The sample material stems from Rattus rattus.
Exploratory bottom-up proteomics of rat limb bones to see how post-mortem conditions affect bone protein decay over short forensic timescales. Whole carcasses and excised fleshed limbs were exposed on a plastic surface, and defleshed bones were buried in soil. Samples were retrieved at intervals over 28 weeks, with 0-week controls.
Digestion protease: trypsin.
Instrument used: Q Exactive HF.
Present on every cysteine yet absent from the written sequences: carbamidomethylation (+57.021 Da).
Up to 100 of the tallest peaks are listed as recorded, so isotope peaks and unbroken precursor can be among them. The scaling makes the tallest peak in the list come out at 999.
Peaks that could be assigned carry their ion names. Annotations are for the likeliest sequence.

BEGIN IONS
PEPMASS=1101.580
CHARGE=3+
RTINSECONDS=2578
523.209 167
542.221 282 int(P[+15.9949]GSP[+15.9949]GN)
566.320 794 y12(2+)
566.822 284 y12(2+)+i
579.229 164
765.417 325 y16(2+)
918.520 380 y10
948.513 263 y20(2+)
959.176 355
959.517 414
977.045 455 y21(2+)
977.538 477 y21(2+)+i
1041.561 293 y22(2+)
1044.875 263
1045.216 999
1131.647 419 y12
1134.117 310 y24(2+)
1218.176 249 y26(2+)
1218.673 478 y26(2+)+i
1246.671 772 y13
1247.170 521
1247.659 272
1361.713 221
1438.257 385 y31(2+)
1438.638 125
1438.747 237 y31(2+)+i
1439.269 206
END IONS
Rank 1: GLP[+15.9949]GSP[+15.9949]GNVGPAGKEGPVGLP[+15.9949]GIDGRPGPIGPAGPR, very low, 35%
Observed mass: 3301.718 Da